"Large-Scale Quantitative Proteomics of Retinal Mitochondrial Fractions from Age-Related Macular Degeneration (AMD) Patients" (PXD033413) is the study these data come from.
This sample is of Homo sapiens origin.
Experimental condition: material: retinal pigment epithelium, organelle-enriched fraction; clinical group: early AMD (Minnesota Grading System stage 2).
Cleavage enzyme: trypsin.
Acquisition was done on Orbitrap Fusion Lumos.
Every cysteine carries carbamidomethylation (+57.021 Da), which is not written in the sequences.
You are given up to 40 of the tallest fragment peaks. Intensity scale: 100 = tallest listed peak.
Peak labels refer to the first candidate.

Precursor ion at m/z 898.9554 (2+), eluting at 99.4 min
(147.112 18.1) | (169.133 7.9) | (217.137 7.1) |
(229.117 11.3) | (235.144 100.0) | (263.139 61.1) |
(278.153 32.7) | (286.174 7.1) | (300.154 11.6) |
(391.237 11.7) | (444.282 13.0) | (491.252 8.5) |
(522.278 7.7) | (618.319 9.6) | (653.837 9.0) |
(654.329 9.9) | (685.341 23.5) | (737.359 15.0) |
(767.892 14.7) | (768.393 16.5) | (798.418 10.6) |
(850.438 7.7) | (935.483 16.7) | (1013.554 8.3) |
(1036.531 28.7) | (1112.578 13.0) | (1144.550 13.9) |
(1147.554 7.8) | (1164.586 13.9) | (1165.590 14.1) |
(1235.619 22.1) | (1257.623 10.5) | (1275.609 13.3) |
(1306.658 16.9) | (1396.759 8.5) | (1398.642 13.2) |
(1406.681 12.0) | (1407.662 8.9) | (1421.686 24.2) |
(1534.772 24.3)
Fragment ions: y1 147.11, y2 278.15, y3 391.24, y4 522.28, y5 685.34, y6 798.42, y7 935.48, y8 1036.53, y9 1164.59, y10 1235.62, y10++ 618.32, y11 1306.66, y11++ 653.84, y12 1421.69, y13 1534.77, y13++ 767.89, b2 263.14, b4 491.25, b10 1112.58, b12 1406.68, y9-NH3 1147.55, b11-H2O 1257.62, a2 235.14, int LD 229.12, int LDA 300.15, y13++ iso1 768.39, y9 iso1 1165.59
Sequences that fit:
1. YVLDAAQTHIYMLMK: 0.99
Mods: none
Elemental formula: C82H129N19O22S2
Error: -2.1 ppm
Bond coverage: 13 of 14
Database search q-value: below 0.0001
Source protein: Regulator of G-protein signaling 9 (RGS9, O75916)
Taxon: Homo sapiens
Observed mass: 1795.896 Da